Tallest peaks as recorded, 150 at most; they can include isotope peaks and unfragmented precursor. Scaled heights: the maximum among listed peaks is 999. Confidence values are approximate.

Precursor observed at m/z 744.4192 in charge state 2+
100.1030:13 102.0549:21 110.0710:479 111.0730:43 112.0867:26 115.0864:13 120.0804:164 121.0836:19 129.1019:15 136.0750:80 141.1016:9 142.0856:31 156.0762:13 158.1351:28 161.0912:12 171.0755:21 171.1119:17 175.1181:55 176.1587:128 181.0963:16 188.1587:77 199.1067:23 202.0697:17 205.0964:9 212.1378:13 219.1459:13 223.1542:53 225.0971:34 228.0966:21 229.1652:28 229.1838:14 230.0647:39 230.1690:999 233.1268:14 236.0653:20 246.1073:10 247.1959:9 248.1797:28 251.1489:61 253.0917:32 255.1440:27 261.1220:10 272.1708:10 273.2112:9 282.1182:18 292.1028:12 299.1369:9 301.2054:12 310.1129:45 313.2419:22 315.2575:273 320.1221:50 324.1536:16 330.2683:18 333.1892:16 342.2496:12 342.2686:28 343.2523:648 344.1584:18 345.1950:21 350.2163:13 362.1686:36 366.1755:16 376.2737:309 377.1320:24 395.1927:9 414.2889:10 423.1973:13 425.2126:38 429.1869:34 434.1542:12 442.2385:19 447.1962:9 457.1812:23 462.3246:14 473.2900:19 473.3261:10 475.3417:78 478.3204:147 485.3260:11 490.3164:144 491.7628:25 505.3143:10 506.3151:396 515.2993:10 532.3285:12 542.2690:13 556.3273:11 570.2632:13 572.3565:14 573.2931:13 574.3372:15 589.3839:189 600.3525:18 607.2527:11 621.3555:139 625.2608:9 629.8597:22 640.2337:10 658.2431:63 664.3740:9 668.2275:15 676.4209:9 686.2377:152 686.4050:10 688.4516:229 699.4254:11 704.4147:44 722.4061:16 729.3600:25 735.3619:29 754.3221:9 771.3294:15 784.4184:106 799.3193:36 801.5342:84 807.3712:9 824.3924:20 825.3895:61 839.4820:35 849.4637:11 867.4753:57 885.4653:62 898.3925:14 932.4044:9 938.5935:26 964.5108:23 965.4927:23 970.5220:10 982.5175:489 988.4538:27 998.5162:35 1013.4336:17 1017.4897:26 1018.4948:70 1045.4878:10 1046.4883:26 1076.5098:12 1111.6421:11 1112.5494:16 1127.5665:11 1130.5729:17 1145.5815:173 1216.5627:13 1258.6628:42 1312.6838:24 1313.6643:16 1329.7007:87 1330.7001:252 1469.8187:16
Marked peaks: 136.0750 = immonium Y | 171.1119 = internal-PT-CO | 181.0963 = internal-PT-H2O | 199.1067 = internal-PT | 230.1690 = whole tag | 233.1268 = internal-YP-CO | 261.1220 = internal-YP | 315.2575 = a1 | 343.2523 = b1 | 344.1584 = internal-YPT-H2O | 362.1686 = internal-YPT | 376.2737 = y1 | 473.2900 = y2-NH3 | 478.3204 = a2 | 490.3164 = y2 | 491.7628 = y6 2+ | 506.3151 = b2 | 573.2931 = y7 2+ | 607.2527 = internal-PTYMN | 621.3555 = y3 | 676.4209 = a4 | 686.4050 = b4-H2O | 704.4147 = b4 | 784.4184 = y4 | 839.4820 = a5 | 849.4637 = b5-H2O | 867.4753 = b5 | 885.4653 = y5 | 964.5108 = y6-H2O | 965.4927 = y6-NH3 | 970.5220 = a6 | 982.5175 = y6 | 998.5162 = b6 | 1112.5494 = b7 | 1127.5665 = y7-H2O | 1145.5815 = y7
Proposed peptide: [+229.1629]-LYPTYMNK[+229.1629] (99%)
Chemical formula: C64[13C]8H112N12[15N]2O17S
Matched intensity: 52%
Cleavages seen: 7 of 7
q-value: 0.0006
From protein: Metalloendopeptidase (NEMVEDRAFT_v1g172519, A7SNJ4)
Species: Nematostella vectensis

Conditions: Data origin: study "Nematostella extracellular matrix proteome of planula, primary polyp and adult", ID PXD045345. The sample was taken from Nematostella vectensis. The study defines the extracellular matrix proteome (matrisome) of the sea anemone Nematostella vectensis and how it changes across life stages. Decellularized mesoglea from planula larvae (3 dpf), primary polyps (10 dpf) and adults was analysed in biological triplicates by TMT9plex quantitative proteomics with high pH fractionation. Conditions of this sample: material: decellularized mesoglea (extracellular matrix). Digestion of the proteins employed trypsin. Acquisition was done on Q Exactive.